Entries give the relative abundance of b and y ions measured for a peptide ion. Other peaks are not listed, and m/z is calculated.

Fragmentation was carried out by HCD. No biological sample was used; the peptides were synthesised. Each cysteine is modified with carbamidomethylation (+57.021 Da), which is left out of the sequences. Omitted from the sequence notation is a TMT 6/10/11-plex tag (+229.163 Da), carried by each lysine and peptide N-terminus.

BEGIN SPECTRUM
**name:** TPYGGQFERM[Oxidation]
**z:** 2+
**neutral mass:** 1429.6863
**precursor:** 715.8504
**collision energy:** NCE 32
# Ion m/z	int	assignment
166.05	7	y1
322.15	7	y2
331.22	100	b1
550.75	2	y9^2+
591.33	13	b3
633.33	24	b9^2+
648.36	11	b4
705.38	9	b5
833.44	24	b6
840.37	4	y7
980.50	9	b7
1003.43	2	y8
1100.48	27	y9
1109.55	16	b8
END SPECTRUM

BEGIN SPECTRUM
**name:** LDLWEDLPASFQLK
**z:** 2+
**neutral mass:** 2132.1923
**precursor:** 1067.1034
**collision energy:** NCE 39
# Ion m/z	int	assignment
343.25	21	b1
376.28	41	y1
458.28	100	b2
489.36	25	y2
571.37	38	b3
617.42	16	y3
757.44	18	b4
764.49	11	y4
851.52	14	y5
886.49	17	b5
922.56	4	y6
1001.51	90	b6
1019.61	50	y7
1114.60	25	b7
1132.69	19	y8
1247.72	7	y9
1282.69	3	b9
1376.76	6	y10
1516.79	2	b11
1562.84	3	y11
1675.93	2	y12
END SPECTRUM

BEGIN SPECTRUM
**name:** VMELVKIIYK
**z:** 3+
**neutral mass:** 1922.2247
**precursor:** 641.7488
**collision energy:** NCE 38
# Ion m/z	int	assignment
329.24	64	b1
376.28	56	y1
460.28	23	b2
539.34	86	y2
561.89	37	y5^2+
579.87	89	b6^2+
589.32	42	b3
611.42	29	y6^2+
636.41	100	b7^2+
652.42	69	y3
667.96	41	y7^2+
692.95	55	b8^2+
702.41	30	b4
732.48	24	y8^2+
765.51	41	y4
774.49	21	b9^2+
798.00	64	y9^2+
801.47	24	b5
1122.77	5	y5
1158.73	5	b6
1221.83	5	y6
END SPECTRUM

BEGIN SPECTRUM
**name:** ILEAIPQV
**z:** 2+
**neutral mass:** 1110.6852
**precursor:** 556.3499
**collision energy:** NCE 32
# Ion m/z	int	assignment
246.14	9	y2
343.20	86	y3
343.25	8	b1
456.34	4	b2
585.38	18	b3
656.42	100	b4
769.50	89	b5
994.61	1	b7
END SPECTRUM

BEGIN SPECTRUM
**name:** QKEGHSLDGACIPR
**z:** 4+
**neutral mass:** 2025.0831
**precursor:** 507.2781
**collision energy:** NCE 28
# Ion m/z	int	assignment
175.12	5	y1
272.17	20	y2
273.15	8	y4^2+
308.67	3	y5^2+
337.18	1	y6^2+
346.87	39	b5^3+
375.89	87	b6^3+
385.26	14	y3
394.69	2	y7^2+
413.58	22	b7^3+
422.77	15	b3^2+
451.28	18	b4^2+
451.92	100	b8^3+
470.93	44	b9^3+
494.61	24	b10^3+
494.75	4	y9^2+
519.81	66	b5^2+
545.29	37	y4
547.95	10	b11^3+
563.32	36	b6^2+
591.79	4	y11^2+
616.32	10	y5
618.00	2	b13^3+
619.87	6	b7^2+
673.35	45	y6
677.38	9	b8^2+
705.89	7	b9^2+
741.41	7	b10^2+
788.37	64	y7
821.42	3	b11^2+
901.46	8	y8
988.49	3	y9
END SPECTRUM

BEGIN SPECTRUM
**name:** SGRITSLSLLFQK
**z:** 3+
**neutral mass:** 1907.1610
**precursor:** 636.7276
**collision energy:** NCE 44
# Ion m/z	int	assignment
252.67	2	y2^2+
265.67	20	b3^2+
317.20	4	b1
322.21	1	b4^2+
326.21	2	y3^2+
372.73	4	b5^2+
374.22	4	b2
376.28	100	y1
416.25	15	b6^2+
472.79	14	b7^2+
504.33	71	y2
516.31	78	b8^2+
530.32	5	b3
572.85	52	b9^2+
629.39	26	b10^2+
651.40	75	y3
702.92	5	b11^2+
764.49	25	y4
766.95	2	b12^2+
767.98	2	y11^2+
831.49	5	b6
944.57	4	b7
964.60	5	y6
1031.60	16	b8
1144.69	10	b9
1265.77	2	y9
1404.84	2	b11
END SPECTRUM

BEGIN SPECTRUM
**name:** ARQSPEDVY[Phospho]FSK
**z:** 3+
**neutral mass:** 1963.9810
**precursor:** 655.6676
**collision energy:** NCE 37
# Ion m/z	int	assignment
229.16	4	b2^2+
293.19	3	b3^2+
301.21	2	b1
336.70	9	b4^2+
376.28	16	y1
385.23	2	b5^2+
449.75	13	b6^2+
457.31	2	b2
463.31	26	y2
507.26	100	b7^2+
556.80	12	b8^2+
610.38	25	y3
672.40	2	b4
678.31	9	b9^2+
751.85	1	b10^2+
795.36	1	b11^2+
853.41	14	y4
898.49	3	b6
952.47	16	y5
1013.52	8	b7
1067.50	4	y6
1112.59	2	b8
1293.60	1	y8
END SPECTRUM

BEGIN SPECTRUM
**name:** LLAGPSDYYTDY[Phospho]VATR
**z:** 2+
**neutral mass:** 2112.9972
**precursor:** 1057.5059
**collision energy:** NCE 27
# Ion m/z	int	assignment
175.12	23	y1
276.17	13	y2
343.25	84	b1
347.20	13	y3
456.34	79	b2
527.38	100	b3
584.40	47	b4
689.30	53	y5
794.32	6	y13^2+
804.33	5	y6
883.51	85	b7
886.38	8	y15^2+
905.38	7	y7
1046.57	14	b8
1068.44	12	y8
1209.64	9	b9
1231.50	59	y9
1425.71	28	b11
1433.56	6	y11
1530.61	25	y12
1587.64	39	y13
1658.67	33	y14
1771.76	19	y15
END SPECTRUM

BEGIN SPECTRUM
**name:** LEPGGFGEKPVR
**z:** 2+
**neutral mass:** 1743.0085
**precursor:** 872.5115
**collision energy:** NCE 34
# Ion m/z	int	assignment
175.12	15	y1
343.25	47	b1
371.24	11	y3
472.30	100	b2
569.35	3	b3
626.37	3	b4
636.87	31	y10^2+
683.39	4	b5
687.40	5	b9^2+
701.39	7	y11^2+
728.50	24	y4
785.46	5	b11^2+
830.46	3	b6
887.48	2	b7
914.56	4	y6
1016.53	8	b8
1061.63	1	y7
1118.65	4	y8
1175.67	4	y9
1272.73	48	y10
1401.77	8	y11
1569.90	3	b11
END SPECTRUM

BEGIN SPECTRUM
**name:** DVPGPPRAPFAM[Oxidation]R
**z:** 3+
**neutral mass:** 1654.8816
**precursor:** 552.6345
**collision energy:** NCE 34
# Ion m/z	int	assignment
175.12	89	y1
319.16	7	y5^2+
345.20	89	b1
444.27	61	b2
474.78	50	b7^2+
510.30	29	b8^2+
529.78	4	y9^2+
541.32	7	b3
598.34	100	b4
606.82	11	y11^2+
632.36	36	b10^2+
637.31	11	y5
656.35	21	y12^2+
667.87	64	b11^2+
695.39	11	b5
708.35	4	y6
741.39	14	b12^2+
END SPECTRUM

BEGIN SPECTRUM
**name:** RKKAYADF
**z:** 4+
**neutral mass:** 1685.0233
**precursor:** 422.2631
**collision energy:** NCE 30
# Ion m/z	int	assignment
166.09	41	y1
193.64	4	b1^2+
281.11	14	y2
367.60	4	b3^3+
391.28	2	b4^3+
445.63	13	b5^3+
469.31	24	b6^3+
507.66	100	b7^3+
END SPECTRUM

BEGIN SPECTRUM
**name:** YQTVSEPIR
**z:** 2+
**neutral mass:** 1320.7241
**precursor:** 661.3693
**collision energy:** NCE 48
# Ion m/z	int	assignment
175.12	100	y1
288.20	4	y2
385.26	64	y3
393.23	42	b1
514.30	4	y4
521.29	41	b2
601.33	5	y5
622.34	38	b3
700.40	3	y6
721.41	15	b4
801.45	4	y7
808.44	12	b5
929.51	3	y8
937.48	4	b6
END SPECTRUM

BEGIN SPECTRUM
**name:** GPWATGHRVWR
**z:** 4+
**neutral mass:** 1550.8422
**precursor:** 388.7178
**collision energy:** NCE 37
# Ion m/z	int	assignment
175.12	28	y1
251.81	1	y5^3+
270.82	1	y6^3+
287.19	100	b1
308.69	2	y4^2+
361.20	7	y2
377.22	7	y5^2+
384.24	11	b2
405.73	18	y6^2+
456.25	33	y7^2+
460.27	12	y3
491.77	31	y8^2+
570.32	18	b3
584.81	3	y9^2+
641.36	4	b4
END SPECTRUM